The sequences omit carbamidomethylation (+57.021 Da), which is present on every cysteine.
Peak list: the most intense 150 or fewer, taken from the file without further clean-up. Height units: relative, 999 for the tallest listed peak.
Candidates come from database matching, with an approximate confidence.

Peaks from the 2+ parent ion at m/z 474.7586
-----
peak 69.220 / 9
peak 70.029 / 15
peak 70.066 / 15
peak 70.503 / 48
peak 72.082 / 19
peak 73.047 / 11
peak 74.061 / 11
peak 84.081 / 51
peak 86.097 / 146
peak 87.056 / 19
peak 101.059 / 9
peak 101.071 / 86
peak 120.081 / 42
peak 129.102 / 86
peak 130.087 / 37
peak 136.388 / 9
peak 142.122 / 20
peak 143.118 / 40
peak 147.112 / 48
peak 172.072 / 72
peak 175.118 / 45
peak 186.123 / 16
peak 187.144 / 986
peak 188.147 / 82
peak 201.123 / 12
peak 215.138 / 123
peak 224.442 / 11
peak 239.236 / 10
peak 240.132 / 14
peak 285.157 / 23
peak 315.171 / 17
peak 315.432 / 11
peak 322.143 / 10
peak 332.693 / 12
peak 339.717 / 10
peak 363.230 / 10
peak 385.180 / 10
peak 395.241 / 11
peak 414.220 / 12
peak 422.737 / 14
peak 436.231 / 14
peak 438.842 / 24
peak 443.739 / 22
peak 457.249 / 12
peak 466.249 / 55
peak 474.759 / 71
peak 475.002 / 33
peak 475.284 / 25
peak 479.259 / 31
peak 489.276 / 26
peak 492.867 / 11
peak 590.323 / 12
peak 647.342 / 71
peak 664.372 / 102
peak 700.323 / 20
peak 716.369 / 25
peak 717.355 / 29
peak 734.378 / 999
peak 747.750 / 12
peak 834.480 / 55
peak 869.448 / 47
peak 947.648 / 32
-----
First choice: TISGTNTVR - very strong
PTMs: none; Molecular formula: C38H69N13O15; Monoisotopic mass: 947.5036 Da; Cleavages seen: 5 of 8; Source protein: Peptidase family M1 (SAMN05444388_110118, A0A1M5SSI0); Residues: 65-73
What each peak is: 72.082: immonium V, 74.061: a1, 86.097: immonium L/I, 87.056: immonium N, 175.118: y1, 187.144: a2, 188.147: a2 M+1, 201.123: int. IS, 215.138: b2, 315.171: y6-H2O++, 466.249: precursor-NH3++, 474.759: precursor++, 489.276: y4, 590.323: y5, 647.342: y6, 716.369: y7-H2O, 717.355: y7-NH3, 734.378: y7

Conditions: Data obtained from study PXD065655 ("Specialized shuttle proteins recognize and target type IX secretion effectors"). Sample species: Flavobacterium johnsoniae. Sample details: strain: CJ1827 (streptomycin-resistant derivative of ATCC 17061); material: cell lysate; medium: Casitone Yeast Extract (CYE); extract: anti-GFP co-immunoprecipitation after DSSO cross-linking. Proteolytic enzyme: trypsin. The spectra were recorded on Q Exactive Plus. Processing: isotope clusters collapsed and converted to charge 1; other peaks left as measured.